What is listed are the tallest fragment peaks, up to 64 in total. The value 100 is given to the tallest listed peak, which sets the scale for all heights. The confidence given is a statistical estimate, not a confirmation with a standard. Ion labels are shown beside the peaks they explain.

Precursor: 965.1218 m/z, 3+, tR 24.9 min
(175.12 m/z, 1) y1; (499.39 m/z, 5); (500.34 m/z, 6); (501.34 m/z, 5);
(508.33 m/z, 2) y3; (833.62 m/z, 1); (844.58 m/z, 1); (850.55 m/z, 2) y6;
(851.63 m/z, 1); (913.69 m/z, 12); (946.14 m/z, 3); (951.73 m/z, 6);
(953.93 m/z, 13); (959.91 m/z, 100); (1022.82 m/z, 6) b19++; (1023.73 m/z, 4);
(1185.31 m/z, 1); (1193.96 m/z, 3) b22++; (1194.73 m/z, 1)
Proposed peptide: SRAEQMASVQNAQRENAGDRADFWR
How sure: 0.60
Next best: none in contention

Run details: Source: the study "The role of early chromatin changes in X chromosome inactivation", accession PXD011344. Source organism: Mus musculus. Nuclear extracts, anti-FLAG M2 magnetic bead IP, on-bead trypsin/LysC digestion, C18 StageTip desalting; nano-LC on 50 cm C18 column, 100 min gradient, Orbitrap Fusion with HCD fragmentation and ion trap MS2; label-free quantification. Recorded for this sample: strain: TX1072 female embryonic stem cell line or derived clone; material: embryonic stem cell nuclear extract; extract: anti-FLAG immunoprecipitation, on-bead digest. Digested with trypsin. How were the spectra acquired? On Orbitrap Fusion, using HCD. The fragment scans are low resolution (about ±0.5 m/z).